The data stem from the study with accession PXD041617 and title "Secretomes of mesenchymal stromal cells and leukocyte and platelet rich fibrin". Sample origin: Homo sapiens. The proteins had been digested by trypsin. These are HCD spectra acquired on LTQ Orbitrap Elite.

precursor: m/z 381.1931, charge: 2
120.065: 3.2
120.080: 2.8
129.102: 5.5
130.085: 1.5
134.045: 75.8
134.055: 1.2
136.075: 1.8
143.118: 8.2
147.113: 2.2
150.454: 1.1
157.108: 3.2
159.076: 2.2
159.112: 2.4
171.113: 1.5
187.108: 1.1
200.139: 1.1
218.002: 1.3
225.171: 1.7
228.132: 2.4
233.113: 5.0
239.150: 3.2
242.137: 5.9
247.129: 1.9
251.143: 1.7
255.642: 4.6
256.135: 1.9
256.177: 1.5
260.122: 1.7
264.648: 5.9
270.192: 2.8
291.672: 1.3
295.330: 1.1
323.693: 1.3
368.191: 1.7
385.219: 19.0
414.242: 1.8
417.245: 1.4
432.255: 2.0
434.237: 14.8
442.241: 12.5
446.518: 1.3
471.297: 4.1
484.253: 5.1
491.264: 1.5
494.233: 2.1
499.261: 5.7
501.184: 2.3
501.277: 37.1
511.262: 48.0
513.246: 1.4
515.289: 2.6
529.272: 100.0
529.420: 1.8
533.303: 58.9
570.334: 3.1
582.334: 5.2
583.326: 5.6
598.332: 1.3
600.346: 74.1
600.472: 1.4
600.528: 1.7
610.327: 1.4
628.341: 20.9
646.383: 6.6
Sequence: RLDGSVD 95%
Modified residues: none | Elemental formula: C30H52N10O13 | Theoretical neutral mass: 760.3715 Da | Precursor error: +0.2 ppm | Organism: Homo sapiens | Measured neutral mass: 760.372 Da | Specificity: one end was not made by the enzyme | Order taken from the database: R1-L2
Matched peaks: 134.045 y1+, 233.113 y2+, 270.192 b2+, 385.219 b3+, 442.241 b4+, 529.272 b5+, 628.341 b6+, 368.191 b3-NH3+, 511.262 b5-H2O+, 256.135 b5-H2O++, 610.327 b6-H2O+, 414.242 a4+, 501.277 a5+, 600.346 a6+, 159.112 int(SV-CO), 187.108 int(SV)